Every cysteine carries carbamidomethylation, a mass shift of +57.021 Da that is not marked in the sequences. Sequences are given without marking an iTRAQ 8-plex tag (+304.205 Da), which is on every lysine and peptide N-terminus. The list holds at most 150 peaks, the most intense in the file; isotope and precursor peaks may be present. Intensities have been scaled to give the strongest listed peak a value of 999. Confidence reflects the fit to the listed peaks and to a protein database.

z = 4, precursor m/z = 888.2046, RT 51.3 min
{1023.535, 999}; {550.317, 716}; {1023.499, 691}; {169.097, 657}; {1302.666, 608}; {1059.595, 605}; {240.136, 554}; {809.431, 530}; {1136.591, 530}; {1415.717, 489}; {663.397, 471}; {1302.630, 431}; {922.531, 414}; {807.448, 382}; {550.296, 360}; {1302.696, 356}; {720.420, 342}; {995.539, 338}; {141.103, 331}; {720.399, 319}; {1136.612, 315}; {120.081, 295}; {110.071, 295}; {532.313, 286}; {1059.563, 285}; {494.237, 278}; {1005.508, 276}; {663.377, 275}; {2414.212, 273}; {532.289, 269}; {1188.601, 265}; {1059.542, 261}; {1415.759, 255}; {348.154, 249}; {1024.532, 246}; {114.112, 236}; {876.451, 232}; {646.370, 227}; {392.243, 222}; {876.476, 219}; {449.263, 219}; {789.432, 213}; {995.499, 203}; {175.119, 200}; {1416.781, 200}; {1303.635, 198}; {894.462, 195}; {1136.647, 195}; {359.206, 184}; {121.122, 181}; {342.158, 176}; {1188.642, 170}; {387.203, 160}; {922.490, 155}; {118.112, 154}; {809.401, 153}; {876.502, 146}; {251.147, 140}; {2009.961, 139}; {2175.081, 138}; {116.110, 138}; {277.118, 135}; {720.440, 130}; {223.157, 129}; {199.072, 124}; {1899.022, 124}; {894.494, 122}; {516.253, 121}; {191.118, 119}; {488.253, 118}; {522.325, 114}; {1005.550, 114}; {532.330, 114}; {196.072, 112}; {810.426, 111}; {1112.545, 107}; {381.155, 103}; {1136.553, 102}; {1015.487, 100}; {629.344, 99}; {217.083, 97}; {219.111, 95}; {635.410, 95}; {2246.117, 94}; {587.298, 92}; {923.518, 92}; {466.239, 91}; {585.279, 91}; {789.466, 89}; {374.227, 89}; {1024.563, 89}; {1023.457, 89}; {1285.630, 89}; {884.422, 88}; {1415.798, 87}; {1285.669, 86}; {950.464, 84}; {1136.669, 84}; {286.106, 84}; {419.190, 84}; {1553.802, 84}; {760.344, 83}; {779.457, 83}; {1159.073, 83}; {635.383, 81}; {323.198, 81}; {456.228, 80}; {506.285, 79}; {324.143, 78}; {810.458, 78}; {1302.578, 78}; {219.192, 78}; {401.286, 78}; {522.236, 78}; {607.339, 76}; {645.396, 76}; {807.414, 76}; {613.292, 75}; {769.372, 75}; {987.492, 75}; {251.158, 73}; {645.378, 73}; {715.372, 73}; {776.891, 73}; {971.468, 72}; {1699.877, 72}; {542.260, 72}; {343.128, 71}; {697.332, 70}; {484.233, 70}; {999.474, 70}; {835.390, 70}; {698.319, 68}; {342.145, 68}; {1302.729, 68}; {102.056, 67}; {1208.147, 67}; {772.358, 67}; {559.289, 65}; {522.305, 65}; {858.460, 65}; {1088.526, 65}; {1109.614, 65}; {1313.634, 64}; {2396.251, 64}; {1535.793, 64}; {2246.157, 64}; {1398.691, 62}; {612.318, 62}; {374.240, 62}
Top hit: SGTIGSSELPAAFEAAGFHLNEHLYNMIIR (secure, 99%)
Formula: C152[13C]7H245N42[15N]O47S; Monoisotopic mass: 3548.8029 Da; Share of listed intensity explained: 52%; Bonds covered: 24 of 29; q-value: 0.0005; Taxon: Felis catus; Measured neutral mass: 3548.789 Da; Residues whose order the peaks leave open: F13-G17
Ions assigned: 102.056 imm. E, 110.071 imm. H, 114.112 tag reporter, 116.110 tag reporter, 118.112 tag reporter, 121.122 tag reporter, 141.103 internal-PA-CO, 169.097 internal-PA, 175.119 y1, 191.118 internal-AF-CO, 199.072 internal-SE-H2O, 217.083 internal-SE, 219.111 internal-AF, 240.136 internal-PAA, 277.118 internal-FE, 342.158 internal-GFH, 348.154 internal-AFE, 387.203 internal-PAAF, 392.243 b1, 401.286 y3, 419.190 internal-AAFE, 449.263 b2, 494.237 internal-HLNE, 522.236 internal-LYNM, 522.325 a3, 532.313 b3-H2O, 532.330 y4, 550.317 b3, 629.344 y5-NH3, 645.396 b4-H2O, 646.370 y5, 663.397 b4, 720.420 b5, 776.891 y12^2+, 779.457 a6, 789.432 b6-H2O, 807.448 b6, 809.431 y6, 876.476 b7-H2O, 894.494 b7, 922.531 y7, 1005.508 b8-H2O, 1023.535 b8, 1024.532 b8 13C, 1059.563 y8, 1136.612 b9, 1159.073 y20^2+, 1188.601 y9, 1285.630 y10-NH3, 1302.666 y10, 1415.717 y25^2+, 1415.759 y11, 1535.793 y12-NH3, 1699.877 y13, 2175.081 y18, 2246.117 y19, 2414.212 y21

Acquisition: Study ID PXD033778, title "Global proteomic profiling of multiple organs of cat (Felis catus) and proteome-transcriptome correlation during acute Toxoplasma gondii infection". Organism of origin: Felis catus. Recorded for this sample: time: 7 days post-infection. Digestion: trypsin. Analysis was carried out on TripleTOF 5600.